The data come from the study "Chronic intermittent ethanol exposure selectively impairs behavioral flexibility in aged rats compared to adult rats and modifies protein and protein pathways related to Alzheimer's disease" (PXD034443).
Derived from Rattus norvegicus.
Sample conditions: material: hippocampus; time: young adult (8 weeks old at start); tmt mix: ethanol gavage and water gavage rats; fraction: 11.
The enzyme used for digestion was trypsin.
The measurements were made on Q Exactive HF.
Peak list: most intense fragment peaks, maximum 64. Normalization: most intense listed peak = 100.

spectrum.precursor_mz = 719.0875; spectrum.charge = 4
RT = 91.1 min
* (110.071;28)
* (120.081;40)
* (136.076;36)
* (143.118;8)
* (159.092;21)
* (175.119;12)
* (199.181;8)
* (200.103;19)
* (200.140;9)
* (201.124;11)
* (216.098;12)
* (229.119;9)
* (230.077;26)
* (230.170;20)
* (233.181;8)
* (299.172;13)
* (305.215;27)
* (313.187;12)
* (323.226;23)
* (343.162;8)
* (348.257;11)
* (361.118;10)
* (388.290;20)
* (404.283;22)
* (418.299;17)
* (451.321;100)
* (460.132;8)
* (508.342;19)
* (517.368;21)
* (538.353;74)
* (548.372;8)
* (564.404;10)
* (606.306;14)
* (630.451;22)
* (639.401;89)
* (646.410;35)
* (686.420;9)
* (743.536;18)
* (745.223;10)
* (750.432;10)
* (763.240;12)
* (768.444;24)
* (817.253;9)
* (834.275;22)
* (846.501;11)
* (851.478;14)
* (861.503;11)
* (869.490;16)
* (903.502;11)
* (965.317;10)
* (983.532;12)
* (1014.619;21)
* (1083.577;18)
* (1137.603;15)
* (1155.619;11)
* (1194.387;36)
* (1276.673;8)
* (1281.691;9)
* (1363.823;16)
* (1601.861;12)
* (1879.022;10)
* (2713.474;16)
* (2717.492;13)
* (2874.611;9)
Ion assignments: int(AQ) (200.103); int(DI-CO) (201.124); int(TN) (216.098); int(DI) (229.119); b2 (230.077); int(AQV) (299.172); cleaved tag (305.215); int(LAQ) (313.187); int(NDI) (343.162); int(MND) (361.118); y1 (451.321); b4 (460.132); y2 (538.353); y3 (639.401); b7-H2O (745.223); y4-H2O (750.432); b7 (763.240); y4 (768.444); b8-NH3 (817.253); b8 (834.275); y5-H2O (851.478); y5 (869.490); b9 (965.317); y6 (983.532); y8-H2O (1137.603); y8 (1155.619); b11 (1194.387)
Interpretation: NDDDSSEAMNDILAQVATNTETSK(tmtpro)
Confidence: very strong
Mods: a TMTpro tag on K24 | Chemical formula: C109[13C]7H190N30[15N]2O50S | Calculated mass: 2872.3205 Da | Precursor error: +0.1 ppm | Bond coverage: 13 of 23 | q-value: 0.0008 | Source protein: AP-1 complex subunit gamma (Ap1g1, A0A8I5Y697) | Position in protein: 287-310 | Residues the ladder does not order: N1-D2, S5-E7, N10-D11, I12-V16, A17-T18